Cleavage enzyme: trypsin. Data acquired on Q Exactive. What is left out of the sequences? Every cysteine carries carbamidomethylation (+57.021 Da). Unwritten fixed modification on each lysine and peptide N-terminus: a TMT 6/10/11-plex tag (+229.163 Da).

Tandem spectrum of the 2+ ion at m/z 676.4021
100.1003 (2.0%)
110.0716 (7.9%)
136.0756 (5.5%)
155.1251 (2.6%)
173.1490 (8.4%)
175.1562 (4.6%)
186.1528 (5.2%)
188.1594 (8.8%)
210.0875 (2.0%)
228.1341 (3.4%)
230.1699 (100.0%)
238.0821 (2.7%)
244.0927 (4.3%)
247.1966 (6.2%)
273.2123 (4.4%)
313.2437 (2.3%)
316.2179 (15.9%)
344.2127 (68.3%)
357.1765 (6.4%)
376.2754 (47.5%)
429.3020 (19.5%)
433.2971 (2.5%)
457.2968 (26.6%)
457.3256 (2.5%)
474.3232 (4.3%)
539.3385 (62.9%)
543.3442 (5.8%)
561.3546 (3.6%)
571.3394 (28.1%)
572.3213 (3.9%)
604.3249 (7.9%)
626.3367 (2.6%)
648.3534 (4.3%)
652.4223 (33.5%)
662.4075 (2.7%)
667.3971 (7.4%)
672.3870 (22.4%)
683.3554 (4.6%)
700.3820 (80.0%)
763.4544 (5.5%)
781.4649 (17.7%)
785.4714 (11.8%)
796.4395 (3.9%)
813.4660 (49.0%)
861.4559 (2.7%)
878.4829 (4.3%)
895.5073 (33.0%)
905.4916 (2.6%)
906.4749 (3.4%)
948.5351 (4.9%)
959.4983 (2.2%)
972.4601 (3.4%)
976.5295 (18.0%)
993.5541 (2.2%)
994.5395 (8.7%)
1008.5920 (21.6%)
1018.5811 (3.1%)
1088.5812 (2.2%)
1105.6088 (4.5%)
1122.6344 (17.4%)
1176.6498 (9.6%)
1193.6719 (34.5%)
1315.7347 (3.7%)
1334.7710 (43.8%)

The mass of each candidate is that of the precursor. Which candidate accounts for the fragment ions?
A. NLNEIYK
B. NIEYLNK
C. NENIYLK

Which one? A, NLNEIYK. The number of matched b and y ions is 12 for A, 6 for B and 6 for C.

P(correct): 0.99
Matched peaks: 376.2754 = y1; 539.3385 = y2; 652.4223 = y3; 781.4649 = y4; 895.5073 = y5; 1008.5920 = y6; 344.2127 = b1; 457.2968 = b2; 571.3394 = b3; 700.3820 = b4; 813.4660 = b5; 976.5295 = b6; 763.4544 = y4-H2O; 878.4829 = y5-NH3; 683.3554 = b4-NH3; 796.4395 = b5-NH3; 959.4983 = b6-NH3; 316.2179 = a1; 429.3020 = a2; 543.3442 = a3; 672.3870 = a4; 785.4714 = a5; 948.5351 = a6; 667.3971 = precursor-H2O++; 228.1341 = int(LN); 244.0927 = int(NE); 357.1765 = int(LNE); 136.0756 = immonium Y; 230.1699 = intact tag